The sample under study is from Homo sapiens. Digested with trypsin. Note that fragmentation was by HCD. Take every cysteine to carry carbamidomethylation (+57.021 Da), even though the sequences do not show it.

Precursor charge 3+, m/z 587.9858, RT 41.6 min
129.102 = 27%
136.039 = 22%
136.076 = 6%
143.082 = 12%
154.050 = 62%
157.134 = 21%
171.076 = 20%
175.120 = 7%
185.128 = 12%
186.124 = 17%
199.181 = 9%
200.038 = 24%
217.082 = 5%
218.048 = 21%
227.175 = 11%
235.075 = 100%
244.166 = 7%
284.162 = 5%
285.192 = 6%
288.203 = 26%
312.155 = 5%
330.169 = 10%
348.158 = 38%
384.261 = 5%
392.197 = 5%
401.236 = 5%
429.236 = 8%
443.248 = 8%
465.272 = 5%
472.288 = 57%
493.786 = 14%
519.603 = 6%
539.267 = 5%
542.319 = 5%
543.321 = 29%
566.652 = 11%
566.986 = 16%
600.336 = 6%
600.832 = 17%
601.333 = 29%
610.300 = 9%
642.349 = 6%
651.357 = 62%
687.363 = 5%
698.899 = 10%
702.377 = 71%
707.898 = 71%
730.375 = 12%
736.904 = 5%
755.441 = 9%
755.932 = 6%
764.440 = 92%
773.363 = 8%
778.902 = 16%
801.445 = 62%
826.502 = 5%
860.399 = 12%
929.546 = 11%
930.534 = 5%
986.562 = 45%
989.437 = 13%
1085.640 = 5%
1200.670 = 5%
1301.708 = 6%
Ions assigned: 175.120 is y1 +R, 472.288 is y4 +PIS, 601.333 is y5 +E, 702.377 is y6 +T, 801.445 is y7 +V, 929.546 is y8 +K, 465.272 is y8++, 986.562 is y9 +G, 493.786 is y9++, 1085.640 is y10 +V, 543.321 is y10++, 1200.670 is y11 +D, 600.832 is y11++, 1301.708 is y12 +T, 651.357 is y12++, 707.898 is y13++ +L, 764.440 is y14++ +I, 235.075 is b2 +SM(ox), 348.158 is b3 +I, 642.349 is y12-H2O++, 698.899 is y13-H2O++, 755.441 is y14-H2O++, 755.932 is y14-NH3++, 171.076 is b2-CH4SO, 284.162 is b3-CH4SO, 566.652 is precursor-CH4SO+++, 186.124 is internal GK, 199.181 is internal IL-CO, 217.082 is internal TD, 227.175 is internal IL, 285.192 is internal VGK, 312.155 is internal LTD-H2O, 330.169 is internal LTD, 384.261 is internal VGKV, 429.236 is internal LTDV, 443.248 is internal ILTD, 566.986 is precursor-CH4SO+++ M+1
Sequences that fit:
1) SM(ox)ILTDVGKVTEPISR (prob. 99%)
Elemental formula: C75H132N20O26S
Monoisotopic mass: 1760.9342 Da
Precursor mass error: +0.8 ppm
Share of listed intensity explained: 71%
Bond coverage: 12 of 15
Organism: Homo sapiens
Stretches of unproven order: S1-M2, P13-S15